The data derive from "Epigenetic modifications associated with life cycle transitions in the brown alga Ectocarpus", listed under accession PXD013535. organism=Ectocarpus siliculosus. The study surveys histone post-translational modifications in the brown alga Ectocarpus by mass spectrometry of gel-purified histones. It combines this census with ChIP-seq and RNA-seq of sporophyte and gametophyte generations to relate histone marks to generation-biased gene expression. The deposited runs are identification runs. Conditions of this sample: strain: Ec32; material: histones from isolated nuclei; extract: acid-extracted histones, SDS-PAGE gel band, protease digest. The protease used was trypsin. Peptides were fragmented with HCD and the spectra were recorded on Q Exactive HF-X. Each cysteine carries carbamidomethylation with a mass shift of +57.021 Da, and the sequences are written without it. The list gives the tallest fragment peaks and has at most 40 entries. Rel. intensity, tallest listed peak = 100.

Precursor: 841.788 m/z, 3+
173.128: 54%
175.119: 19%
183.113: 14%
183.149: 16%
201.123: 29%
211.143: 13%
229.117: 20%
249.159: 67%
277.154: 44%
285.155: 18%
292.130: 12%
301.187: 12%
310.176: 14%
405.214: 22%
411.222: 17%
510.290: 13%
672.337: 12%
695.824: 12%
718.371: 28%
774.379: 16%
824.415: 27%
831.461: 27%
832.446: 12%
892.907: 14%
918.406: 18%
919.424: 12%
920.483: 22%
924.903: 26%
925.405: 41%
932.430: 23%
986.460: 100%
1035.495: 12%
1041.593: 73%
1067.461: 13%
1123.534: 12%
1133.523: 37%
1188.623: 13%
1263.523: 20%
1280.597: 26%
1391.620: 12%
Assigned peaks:
* 718.371 = y7
* 831.461 = y8 +L
* 1041.593 = y10 +PL
* 1188.623 = y11 +M[Oxidation]
* 229.117 = b2 +LD
* 310.176 = b3-18
* 411.222 = b4-18
* 510.290 = b5-18
* 201.123 = a2
Suggested sequence: LDVTVIGGHAGTTIM[Oxidation]PLLSQVEGAK (uncertain, 60%)
Precursor neutral mass: 2522.342 Da